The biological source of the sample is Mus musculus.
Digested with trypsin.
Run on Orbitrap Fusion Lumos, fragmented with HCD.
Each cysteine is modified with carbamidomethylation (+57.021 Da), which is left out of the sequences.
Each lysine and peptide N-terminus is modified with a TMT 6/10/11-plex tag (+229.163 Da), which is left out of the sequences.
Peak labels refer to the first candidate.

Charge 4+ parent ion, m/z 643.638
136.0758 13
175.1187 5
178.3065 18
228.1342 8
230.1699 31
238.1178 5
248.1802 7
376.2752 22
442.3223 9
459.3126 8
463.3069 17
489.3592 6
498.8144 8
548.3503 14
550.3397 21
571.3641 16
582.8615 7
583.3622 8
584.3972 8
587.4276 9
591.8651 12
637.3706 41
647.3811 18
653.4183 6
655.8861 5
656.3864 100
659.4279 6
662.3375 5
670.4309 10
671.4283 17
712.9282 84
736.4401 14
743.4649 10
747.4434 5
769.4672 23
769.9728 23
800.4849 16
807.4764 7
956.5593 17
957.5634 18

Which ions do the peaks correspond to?
228.1342 = internal VQ, 230.1699 = whole tag, 376.2752 = y1, 463.3069 = y2, 498.8144 = b6 2+, 548.3503 = b7 2+, 550.3397 = y3, 582.8615 = b8-H2O 2+, 583.3622 = b8-H2O 2+ iso1, 587.4276 = b1, 591.8651 = b8 2+, 637.3706 = y4, 647.3811 = b9-H2O 2+, 656.3864 = b9 2+, 712.9282 = b10 2+, 736.4401 = y5, 769.4672 = b11 2+, 769.9728 = b11 2+ iso1, 807.4764 = y6

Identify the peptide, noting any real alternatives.
KPAGPSVSELIVQAVSSSK
Estimated confidence: confident

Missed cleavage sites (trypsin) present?
No site was missed.

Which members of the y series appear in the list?
y1, y2, y3, y4, y5 and y6.

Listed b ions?
b1, b6, b7, b8, b9, b10 and b11.

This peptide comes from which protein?
Histone H1.1 (H1-1, P43275), residues 36 to 54.